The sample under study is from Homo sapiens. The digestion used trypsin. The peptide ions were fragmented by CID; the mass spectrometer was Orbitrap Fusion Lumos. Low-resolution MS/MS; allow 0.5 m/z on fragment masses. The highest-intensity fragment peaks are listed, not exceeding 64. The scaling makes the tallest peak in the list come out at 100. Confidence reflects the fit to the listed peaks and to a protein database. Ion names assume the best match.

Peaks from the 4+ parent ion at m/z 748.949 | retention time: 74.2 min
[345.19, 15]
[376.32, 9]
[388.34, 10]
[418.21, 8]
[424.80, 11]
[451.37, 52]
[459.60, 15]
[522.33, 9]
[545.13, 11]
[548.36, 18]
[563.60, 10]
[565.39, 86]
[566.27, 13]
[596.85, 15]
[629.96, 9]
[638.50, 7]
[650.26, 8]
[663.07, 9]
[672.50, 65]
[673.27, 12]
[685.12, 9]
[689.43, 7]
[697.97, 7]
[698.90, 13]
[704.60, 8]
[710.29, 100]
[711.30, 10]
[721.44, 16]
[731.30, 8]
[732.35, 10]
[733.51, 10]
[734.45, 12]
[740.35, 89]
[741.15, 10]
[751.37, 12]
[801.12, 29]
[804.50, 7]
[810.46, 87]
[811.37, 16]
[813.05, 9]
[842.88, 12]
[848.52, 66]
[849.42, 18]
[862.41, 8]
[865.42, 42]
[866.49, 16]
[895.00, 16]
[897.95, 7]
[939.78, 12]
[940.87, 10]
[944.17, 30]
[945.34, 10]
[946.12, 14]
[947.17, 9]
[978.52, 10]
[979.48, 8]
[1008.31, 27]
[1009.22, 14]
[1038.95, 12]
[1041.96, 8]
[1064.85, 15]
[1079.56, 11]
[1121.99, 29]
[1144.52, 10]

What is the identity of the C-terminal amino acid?
It is lysine (K).

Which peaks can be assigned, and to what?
[(451.37, "y1 +K[+304.2071]"), (565.39, "y2 +N"), (751.37, "y3 +W"), (376.32, "y3 2+"), (865.42, "y4 +N"), (978.52, "y5 +L"), (1038.95, "y12 2+"), (731.30, "y13 3+ +D"), (689.43, "b3 +[+304.2071]-RLD"), (345.19, "b3 2+"), (740.35, "b7 2+"), (944.17, "b11 2+"), (1008.31, "b12 2+ +Q"), (1064.85, "b13 2+ +L"), (710.29, "b13 3+"), (1121.99, "b14 2+ +N"), (810.46, "b15 3+ +W"), (548.36, "y2-NH3"), (733.51, "y3-H2O"), (734.45, "y3-NH3"), (672.50, "b12 3+ or b3-NH3"), (848.52, "b16 3+ or y4-NH3"), (566.27, "y2 isotope"), (866.49, "y4 isotope")]

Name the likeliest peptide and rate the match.
#1 [+304.2071]-RLDIDEK[+304.2071]PLVVQLNWNK[+304.2071]	0.99

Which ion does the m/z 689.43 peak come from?
m/z 689.43 is assigned as b3, that is, the first 3 residues (RLD), charge 1+.

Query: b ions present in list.
b3, b7, b11, b12, b13, b14 and b15.

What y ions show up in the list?
y1, y2, y3, y4, y5, y12 and y13.

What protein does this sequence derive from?
Afadin (AFDN, P55196), residues 103 to 119.